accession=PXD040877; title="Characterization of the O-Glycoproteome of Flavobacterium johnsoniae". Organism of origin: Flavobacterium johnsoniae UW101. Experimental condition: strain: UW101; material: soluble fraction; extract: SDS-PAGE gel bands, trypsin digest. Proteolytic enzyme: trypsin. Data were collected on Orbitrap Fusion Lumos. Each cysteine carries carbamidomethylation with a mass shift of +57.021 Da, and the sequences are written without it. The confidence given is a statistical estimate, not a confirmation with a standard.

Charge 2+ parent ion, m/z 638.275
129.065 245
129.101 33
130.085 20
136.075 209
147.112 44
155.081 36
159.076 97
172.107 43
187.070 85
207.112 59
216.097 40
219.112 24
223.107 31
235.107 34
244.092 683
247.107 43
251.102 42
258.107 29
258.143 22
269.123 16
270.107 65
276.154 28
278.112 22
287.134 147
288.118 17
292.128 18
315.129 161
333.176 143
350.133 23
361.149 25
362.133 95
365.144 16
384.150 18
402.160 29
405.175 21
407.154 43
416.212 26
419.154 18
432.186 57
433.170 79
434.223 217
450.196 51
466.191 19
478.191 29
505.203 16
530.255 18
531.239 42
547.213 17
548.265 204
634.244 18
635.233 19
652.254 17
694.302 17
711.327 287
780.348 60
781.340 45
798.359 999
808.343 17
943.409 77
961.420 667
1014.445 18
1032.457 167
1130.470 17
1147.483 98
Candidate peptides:
1. GADAYSYNTGEK: 99%
Modified residues: none
Formula: C54H78N14O22
From protein: UvrABC system protein A (Fjoh_4509, A5FBB4)
Protein positions: 119-130
Organism: Flavobacterium johnsoniae
Measured neutral mass: 1274.535 Da
Assignments: b2+ (129.065) | y1-H2O+ (129.101) | y1-NH3+ (130.085) | immonium Y (136.075) | y1+ (147.112) | internal-TG (159.076) | internal-AD (187.070) | internal-AY-CO (207.112) | a3+ (216.097) | internal-YS-CO (223.107) | internal-AY (235.107) | b3+ (244.092) | internal-YS (251.102) | internal-ADA (258.107) | y2-H2O+ (258.143) | internal-TGE-H2O (270.107) | y2+ (276.154) | internal-YN (278.112) | a4+ (287.134) | internal-TGE (288.118) | b4+ (315.129) | y3+ (333.176) | internal-DAY (350.133) | internal-SYN (365.144) | internal-NTGE (402.160) | y4-H2O+ (416.212) | y4+ (434.223) | a5+ (450.196) | internal-SYNT (466.191) | b5+ (478.191) | y5-H2O+ (530.255) | y5-NH3+ (531.239) | b6-H2O+ (547.213) | y5+ (548.265) | y6-NH3+ (694.302) | y6+ (711.327) | y7-H2O+ (780.348) | y7-NH3+ (781.340) | y7+ (798.359) | y8-H2O+ (943.409) | y8+ (961.420) | y9-H2O+ (1014.445) | y9+ (1032.457) | y10+ (1147.483)